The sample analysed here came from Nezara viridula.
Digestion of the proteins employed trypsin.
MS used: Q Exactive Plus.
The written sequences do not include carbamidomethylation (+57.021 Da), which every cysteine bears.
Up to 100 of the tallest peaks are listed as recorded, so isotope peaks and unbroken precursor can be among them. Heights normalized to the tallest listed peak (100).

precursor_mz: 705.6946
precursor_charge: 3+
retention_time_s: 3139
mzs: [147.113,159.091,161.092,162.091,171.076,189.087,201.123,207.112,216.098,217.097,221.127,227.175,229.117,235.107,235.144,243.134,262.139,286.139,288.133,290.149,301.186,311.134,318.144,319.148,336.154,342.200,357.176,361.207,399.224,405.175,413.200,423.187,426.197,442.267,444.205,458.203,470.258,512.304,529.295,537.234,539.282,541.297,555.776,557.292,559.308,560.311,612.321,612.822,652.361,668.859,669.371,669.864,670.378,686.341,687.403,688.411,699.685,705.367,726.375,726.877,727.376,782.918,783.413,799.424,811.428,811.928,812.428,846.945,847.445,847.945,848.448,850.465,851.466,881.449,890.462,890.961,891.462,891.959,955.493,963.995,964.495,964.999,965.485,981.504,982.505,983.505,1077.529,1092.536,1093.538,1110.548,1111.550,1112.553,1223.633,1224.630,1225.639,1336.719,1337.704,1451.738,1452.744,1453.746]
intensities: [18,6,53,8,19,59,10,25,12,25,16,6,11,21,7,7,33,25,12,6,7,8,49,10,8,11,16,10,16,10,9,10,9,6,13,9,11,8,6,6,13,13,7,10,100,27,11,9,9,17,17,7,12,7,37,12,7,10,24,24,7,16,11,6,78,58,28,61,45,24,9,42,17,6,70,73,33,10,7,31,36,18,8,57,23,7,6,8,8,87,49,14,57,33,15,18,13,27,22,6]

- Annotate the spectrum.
  - y1, 147.113
- a2, 161.092
- b2-H2O, 171.076
- b2, 189.087
- internal-TV, 201.123
- internal-FS-CO, 207.112
- internal-SAG, 216.098
- internal-FS-H2O, 217.097
- internal-LL, 227.175
- internal-LD, 229.117
- internal-FS, 235.107
- internal-LE, 243.134
- y2, 262.139
- internal-GLD, 286.139
- b3-H2O, 318.144
- b3-H2O M+1, 319.148
- b3, 336.154
- internal-LDL, 342.200
- internal-AGLD, 357.176
- y3, 361.207
- internal-GLDL, 399.224
- b4-H2O, 405.175
- internal-PTVD, 413.200
- b4, 423.187
- internal-LEMY, 537.234
- y5-H2O, 541.297
- y9^2+, 555.776
- y5, 559.308
- y5 M+1, 560.311
- y10^2+, 612.321
- y10^2+ M+1, 612.822
- y11^2+, 668.859
- y6, 687.403
- y6 M+1, 688.411
- prec-H2O^3+, 699.685
- y12^2+, 726.375
- y12^2+ M+1, 726.877
- y12^2+ M+2, 727.376
- y13^2+, 782.918
- y13^2+ M+1, 783.413
- y14^2+, 811.428
- y14^2+ M+1, 811.928
- y14^2+ M+2, 812.428
- y15^2+, 846.945
- y15^2+ M+1, 847.445
- y15^2+ M+2, 847.945
- y15^2+ M+3, 848.448
- y7, 850.465
- y7 M+1, 851.466
- y16-H2O^2+, 881.449
- y16^2+, 890.462
- y16^2+ M+1, 890.961
- y16^2+ M+2, 891.462
- y16^2+ M+3, 891.959
- y17^2+, 963.995
- y17^2+ M+1, 964.495
- y17^2+ M+2, 964.999
- y8, 981.504
- y8 M+1, 982.505
- y8 M+2, 983.505
- y9-H2O, 1092.536
- y9-H2O M+1, 1093.538
- y9, 1110.548
- y9 M+1, 1111.550
- y9 M+2, 1112.553
- y10, 1223.633
- y10 M+1, 1224.630
- y10 M+2, 1225.639
- y11, 1336.719
- y12, 1451.738
- y12 M+1, 1452.744
- y12 M+2, 1453.746

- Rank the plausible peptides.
  STFSAGLDLLEMYKPTVDK (99%)

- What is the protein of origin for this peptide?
  Enoyl-CoA delta isomerase 1, mitochondrial (NEZAVI_LOCUS7894, A0A9P0MHI2), residues 80 to 98; it is shared, with other genes numbering 1.

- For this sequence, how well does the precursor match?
  Expected m/z 705.6941; deviation +0.7 ppm.

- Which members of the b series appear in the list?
  b2, b3 and b4.